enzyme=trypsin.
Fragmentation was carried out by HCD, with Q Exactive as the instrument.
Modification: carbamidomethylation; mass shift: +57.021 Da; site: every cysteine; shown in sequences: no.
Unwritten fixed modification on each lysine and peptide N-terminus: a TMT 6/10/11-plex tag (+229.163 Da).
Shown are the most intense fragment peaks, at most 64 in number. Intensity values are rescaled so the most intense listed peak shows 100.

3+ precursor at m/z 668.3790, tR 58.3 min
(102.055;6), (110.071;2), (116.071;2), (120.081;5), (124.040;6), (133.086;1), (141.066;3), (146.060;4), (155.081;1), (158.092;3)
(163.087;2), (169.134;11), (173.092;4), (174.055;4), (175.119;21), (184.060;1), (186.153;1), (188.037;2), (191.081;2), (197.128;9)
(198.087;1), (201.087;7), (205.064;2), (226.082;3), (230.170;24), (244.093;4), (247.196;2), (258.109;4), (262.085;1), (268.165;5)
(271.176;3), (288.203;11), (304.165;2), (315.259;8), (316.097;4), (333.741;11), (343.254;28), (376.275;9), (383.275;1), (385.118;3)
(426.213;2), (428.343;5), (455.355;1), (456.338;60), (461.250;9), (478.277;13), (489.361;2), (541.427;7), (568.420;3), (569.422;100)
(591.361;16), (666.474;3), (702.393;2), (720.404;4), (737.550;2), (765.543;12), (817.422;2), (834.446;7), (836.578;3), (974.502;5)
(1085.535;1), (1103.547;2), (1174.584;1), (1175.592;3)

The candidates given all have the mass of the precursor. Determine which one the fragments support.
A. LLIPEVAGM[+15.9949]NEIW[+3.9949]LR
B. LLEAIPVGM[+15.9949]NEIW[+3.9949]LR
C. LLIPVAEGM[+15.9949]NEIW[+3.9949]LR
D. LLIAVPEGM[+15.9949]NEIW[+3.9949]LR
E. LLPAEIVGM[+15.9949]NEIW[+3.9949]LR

C = LLIPVAEGM[+15.9949]NEIW[+3.9949]LR.

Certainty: 90%
Assigned peaks: b3 = 569.422 | b2 = 456.338 | b1 = 343.254 | intact tag = 230.170 | y1 = 175.119 | y4 = 591.361 | y3 = 478.277 | b5 = 765.543 | y2 = 288.203 | internal PV-CO = 169.134 | y3-NH3 = 461.250 | internal PV = 197.128 | a1 = 315.259 | y6 = 834.446 | internal AE = 201.087 | a3 = 541.427 | imm. E = 102.055 | internal PVA = 268.165 | a2 = 428.343 | y8-CH4SO = 974.502 | internal AEG = 258.109 | internal NE = 244.093 | y5 = 720.404 | internal AE-CO = 173.092 | b6 = 836.578 | y1-NH3 = 158.092 | b4 = 666.474 | internal NE-H2O = 226.082 | y2-NH3 = 271.176 | y6-NH3 = 817.422 | a5 = 737.550 | internal IW[+3.9949] = 304.165 | internal GM[+15.9949] = 205.064 | y9-CH4SO = 1103.547 | y5-H2O = 702.393 | y10-CH4SO = 1174.584 | internal M[+15.9949]N = 262.085